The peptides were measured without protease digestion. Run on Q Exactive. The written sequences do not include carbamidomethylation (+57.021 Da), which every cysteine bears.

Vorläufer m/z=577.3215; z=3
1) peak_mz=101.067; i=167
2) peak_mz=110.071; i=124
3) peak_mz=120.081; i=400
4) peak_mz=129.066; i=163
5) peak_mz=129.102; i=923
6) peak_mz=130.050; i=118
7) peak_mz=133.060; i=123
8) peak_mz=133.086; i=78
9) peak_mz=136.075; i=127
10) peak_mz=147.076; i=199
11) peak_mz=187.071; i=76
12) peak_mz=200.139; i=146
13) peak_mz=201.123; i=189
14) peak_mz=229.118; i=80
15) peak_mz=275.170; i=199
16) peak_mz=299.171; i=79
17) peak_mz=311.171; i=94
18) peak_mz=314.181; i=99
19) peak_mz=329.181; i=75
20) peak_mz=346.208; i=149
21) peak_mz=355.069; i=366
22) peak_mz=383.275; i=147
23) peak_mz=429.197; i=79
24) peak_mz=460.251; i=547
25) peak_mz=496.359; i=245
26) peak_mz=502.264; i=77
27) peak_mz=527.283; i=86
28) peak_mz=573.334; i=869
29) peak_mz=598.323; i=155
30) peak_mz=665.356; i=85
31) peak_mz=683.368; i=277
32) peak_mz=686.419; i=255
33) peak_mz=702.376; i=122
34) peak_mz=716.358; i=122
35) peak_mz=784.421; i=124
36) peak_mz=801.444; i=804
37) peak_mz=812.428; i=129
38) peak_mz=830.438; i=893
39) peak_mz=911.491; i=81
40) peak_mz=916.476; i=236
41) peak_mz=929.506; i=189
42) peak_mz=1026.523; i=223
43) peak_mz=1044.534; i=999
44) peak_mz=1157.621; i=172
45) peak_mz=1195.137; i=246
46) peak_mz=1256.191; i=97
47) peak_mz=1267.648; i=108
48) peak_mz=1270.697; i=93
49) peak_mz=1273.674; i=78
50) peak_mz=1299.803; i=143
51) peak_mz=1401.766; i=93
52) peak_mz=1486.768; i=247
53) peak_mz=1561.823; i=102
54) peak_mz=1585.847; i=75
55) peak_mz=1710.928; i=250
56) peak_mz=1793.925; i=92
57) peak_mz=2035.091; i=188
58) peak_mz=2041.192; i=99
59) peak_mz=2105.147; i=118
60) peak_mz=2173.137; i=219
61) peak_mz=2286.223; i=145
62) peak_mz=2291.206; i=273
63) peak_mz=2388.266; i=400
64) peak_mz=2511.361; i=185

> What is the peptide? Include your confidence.
GASLKPEFVDIINAKQ
Probability correct: 99%
Not ruled out: none

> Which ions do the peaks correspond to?
120.081: F immonium, 129.066: b2, 130.050: y1-NH3, 147.076: y1, 200.139: AK internal, 201.123: SL internal, 229.118: DI internal, 275.170: y2, 299.171: INA internal, 311.171: b4-H2O, 314.181: NAK internal, 329.181: b4, 346.208: y3, 460.251: y4, 502.264: KPEF internal, 573.334: y5, 665.356: b7-H2O, 683.368: b7, 686.419: y6, 784.421: y7-NH3, 801.444: y7, 812.428: b8-H2O, 830.438: b8, 911.491: b9-H2O, 929.506: b9, 1026.523: b10-H2O, 1044.534: b10, 1157.621: b11, 1270.697: b12, 1273.674: y11, 1401.766: y12

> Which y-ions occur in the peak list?
y1, y2, y3, y4, y5, y6, y7, y11 and y12.

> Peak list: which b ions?
b2, b4, b7, b8, b9, b10, b11 and b12.

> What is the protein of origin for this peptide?
Triosephosphate isomerase (TPI1, P60174), residues 234 to 249.

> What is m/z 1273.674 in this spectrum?
You are looking at y11 at m/z 1273.674, which corresponds to the last 11 residues (PEFVDIINAKQ), charge 1+.